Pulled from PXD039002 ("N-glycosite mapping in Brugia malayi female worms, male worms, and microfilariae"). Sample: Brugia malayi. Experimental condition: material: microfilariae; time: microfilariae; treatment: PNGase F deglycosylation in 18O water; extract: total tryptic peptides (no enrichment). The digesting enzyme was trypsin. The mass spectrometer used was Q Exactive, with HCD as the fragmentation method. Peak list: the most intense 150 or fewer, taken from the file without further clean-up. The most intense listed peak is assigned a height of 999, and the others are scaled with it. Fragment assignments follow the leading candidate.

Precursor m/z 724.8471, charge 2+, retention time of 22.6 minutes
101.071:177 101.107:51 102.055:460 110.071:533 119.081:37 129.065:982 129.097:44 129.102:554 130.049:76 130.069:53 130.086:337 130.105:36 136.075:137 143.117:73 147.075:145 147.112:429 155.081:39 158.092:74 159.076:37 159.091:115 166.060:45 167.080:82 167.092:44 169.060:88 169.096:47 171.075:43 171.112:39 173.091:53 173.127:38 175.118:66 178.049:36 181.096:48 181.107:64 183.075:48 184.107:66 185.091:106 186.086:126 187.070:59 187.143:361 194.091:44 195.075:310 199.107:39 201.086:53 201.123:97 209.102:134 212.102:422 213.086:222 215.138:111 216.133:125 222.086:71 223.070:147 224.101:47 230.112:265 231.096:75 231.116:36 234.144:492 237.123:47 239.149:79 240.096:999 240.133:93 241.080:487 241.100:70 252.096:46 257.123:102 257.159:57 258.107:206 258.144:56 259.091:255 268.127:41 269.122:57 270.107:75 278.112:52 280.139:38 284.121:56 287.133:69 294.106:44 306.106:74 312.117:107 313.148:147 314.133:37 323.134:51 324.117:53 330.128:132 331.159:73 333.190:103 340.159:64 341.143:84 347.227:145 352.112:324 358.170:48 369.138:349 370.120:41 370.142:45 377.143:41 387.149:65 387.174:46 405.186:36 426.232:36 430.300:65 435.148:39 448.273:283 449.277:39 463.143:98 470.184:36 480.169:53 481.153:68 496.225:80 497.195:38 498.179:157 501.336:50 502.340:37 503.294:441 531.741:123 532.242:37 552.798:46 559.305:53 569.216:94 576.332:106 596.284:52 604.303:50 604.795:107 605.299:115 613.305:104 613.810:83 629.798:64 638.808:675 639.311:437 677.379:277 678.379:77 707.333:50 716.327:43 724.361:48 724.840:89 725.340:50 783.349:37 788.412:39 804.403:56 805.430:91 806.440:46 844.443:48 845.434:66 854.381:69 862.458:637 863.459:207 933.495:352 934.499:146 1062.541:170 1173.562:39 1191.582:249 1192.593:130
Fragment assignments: [(147.112, "y1 +K"), (234.144, "y2 +S"), (347.227, "y3 +L"), (448.273, "y4 +T"), (576.332, "y5 +Q"), (677.379, "y6 +T"), (805.430, "y7 +Q"), (862.458, "y8 +G"), (933.495, "y9 +A"), (1062.541, "y10 +E"), (1191.582, "y11 +E"), (258.107, "b2 +EQ"), (387.149, "b3 +E"), (129.102, "y1-H2O"), (130.086, "y1-NH3"), (216.133, "y2-H2O"), (559.305, "y5-NH3"), (788.412, "y7-NH3"), (844.443, "y8-H2O"), (845.434, "y8-NH3"), (1173.562, "y11-H2O"), (240.096, "b2-H2O"), (241.080, "b2-NH3"), (369.138, "b3-H2O"), (370.120, "b3-NH3"), (498.179, "b4-H2O"), (569.216, "b5-H2O"), (102.055, "a1"), (230.112, "a2"), (716.327, "p-NH3++"), (724.840, "p++"), (129.065, "internal AG"), (158.092, "internal GQ-CO"), (173.091, "internal EA-CO"), (173.127, "internal LS-CO"), (183.075, "internal EA-H2O"), (186.086, "internal GQ"), (187.143, "internal TL-CO"), (201.086, "internal EA"), (201.123, "internal LS"), (215.138, "internal TL"), (231.096, "internal EE-CO"), (257.123, "internal AGQ"), (259.091, "internal EE"), (269.122, "internal GQT-H2O"), (287.133, "internal GQT"), (312.117, "internal EEA-H2O"), (313.148, "internal TQT-H2O"), (330.128, "internal EEA"), (331.159, "internal TQT"), (340.159, "internal QTQ-H2O"), (358.170, "internal QTQ"), (101.071, "immonium Q"), (101.107, "immonium K"), (231.116, "a2 13C"), (241.100, "b2-H2O 13C"), (370.142, "b3-H2O 13C"), (449.277, "y4 13C"), (678.379, "y6 13C"), (725.340, "p++ 13C"), (806.440, "y7 13C"), (863.459, "y8 13C"), (934.499, "y9 13C"), (1192.593, "y11 13C")]
Best candidate: EQEEAGQTQTLSK
Certainty: 0.99
Molecular formula: C58H97N17O26; Calculated mass: 1447.6791 Da; Mass error: +0.4 ppm; Matched intensity: 59%; Bonds covered: 11 of 12; Neutral mass: 1447.680 Da; Residues whose order the peaks leave open: E1-Q2